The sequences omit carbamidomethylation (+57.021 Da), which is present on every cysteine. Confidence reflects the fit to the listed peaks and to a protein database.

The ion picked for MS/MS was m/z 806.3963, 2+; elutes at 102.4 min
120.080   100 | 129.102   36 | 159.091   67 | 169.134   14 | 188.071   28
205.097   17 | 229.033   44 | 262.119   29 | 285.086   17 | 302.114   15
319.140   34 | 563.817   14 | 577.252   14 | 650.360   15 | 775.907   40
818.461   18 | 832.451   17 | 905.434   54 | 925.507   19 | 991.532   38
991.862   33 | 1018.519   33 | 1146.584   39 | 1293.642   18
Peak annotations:
ion	m/z
y1+	205.10
y2+	319.14
b8+	905.43
b9+	1018.52
b10+	1146.58
b11+	1293.64
y2-NH3+	302.11
int. FN	262.12
imm F	120.08
imm W	159.09
Top hit: KLDENSAFLQFNW (90%)
Mods: none
Monoisotopic mass: 1610.7729 Da
Precursor mass error: +3.2 ppm
Share of listed intensity explained: 54%
Bonds covered: 5 of 12
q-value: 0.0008
Protein: Spectrin alpha chain, non-erythrocytic 1 (SPTAN1, Q13813)
Protein's organism: Homo sapiens
Stretches of unproven order: K1-F8

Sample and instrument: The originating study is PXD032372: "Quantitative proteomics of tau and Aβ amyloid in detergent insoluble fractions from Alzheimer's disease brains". This sample is of Homo sapiens origin. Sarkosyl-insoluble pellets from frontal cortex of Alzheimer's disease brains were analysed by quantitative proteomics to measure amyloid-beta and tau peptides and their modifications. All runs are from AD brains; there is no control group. Experimental condition: material: frontal cortex; clinical group: Alzheimer's disease. Proteolysis: Lys-N. Instrument used: Orbitrap Eclipse. Fragmentation used: HCD.